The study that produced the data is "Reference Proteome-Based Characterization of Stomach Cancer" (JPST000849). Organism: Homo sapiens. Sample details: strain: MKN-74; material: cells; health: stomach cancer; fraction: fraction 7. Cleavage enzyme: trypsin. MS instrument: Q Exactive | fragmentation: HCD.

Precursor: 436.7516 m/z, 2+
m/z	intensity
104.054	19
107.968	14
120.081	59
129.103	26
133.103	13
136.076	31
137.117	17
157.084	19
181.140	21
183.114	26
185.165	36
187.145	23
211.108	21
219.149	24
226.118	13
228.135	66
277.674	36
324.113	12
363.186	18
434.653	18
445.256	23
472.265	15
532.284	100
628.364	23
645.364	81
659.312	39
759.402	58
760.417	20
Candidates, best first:
1. LNISYTR(+6), 0.99
Modified residues: a heavy SILAC label on R7
Precursor mass error: +3.2 ppm
Cleavages seen: 5 of 6
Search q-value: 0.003
From protein: Methylcrotonoyl-CoA carboxylase subunit alpha, mitochondrial (MCCC1, Q96RQ3)
Residues: 545-551
Species: Homo sapiens
Precursor neutral mass: 871.489 Da
Interpreted peaks: 181.140: y_1 | 445.256: y_3 | 532.284: y_4 | 645.364: y_5 | 759.402: y_6 | 228.135: b_2 | 211.108: b_2-NH3 | 136.076: imm. Y